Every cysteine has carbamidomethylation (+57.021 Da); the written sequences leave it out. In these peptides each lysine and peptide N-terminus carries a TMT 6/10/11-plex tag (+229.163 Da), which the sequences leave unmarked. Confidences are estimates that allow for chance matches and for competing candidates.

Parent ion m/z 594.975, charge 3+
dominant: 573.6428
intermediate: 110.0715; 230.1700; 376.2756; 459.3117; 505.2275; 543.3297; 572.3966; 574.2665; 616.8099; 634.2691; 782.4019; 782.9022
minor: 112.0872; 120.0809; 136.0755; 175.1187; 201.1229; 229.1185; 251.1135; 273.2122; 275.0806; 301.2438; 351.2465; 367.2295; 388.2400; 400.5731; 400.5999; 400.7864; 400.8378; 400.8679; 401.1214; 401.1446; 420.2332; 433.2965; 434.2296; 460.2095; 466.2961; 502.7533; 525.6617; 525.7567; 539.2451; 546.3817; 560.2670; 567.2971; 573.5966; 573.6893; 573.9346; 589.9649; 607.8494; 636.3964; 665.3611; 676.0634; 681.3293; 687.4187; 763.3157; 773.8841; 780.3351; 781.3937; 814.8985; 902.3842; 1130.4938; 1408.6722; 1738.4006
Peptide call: CDEERLDIM[Oxidation]K (99%)
Modified residues: oxidation on M9
Chemical formula: C68[13C]8H129N17[15N]2O25S2
Cleavages seen: 6 of 9
Observed mass: 1781.903 Da
Order not fixed by the main ion series: C1-D2, L6-D7, I8-M9
Annotation: y1 = 376.2756, y3 = 636.3964, b2 = 505.2275, b3 = 634.2691, b4 = 763.3157, b5^2+ = 460.2095, b7^2+ = 574.2665, y2-64 = 459.3117, y3-64 = 572.3966, y4-64 = 687.4187, b5-17 = 902.3842, b7-17 = 1130.4938, p-64^3+ = 573.6428, imm R-17 = 112.0872, whole tag = 230.1700

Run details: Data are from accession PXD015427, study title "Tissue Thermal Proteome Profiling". The sample is from Rattus norvegicus. enzyme=trypsin. Recorded with HCD fragmentation (instrument: Q Exactive).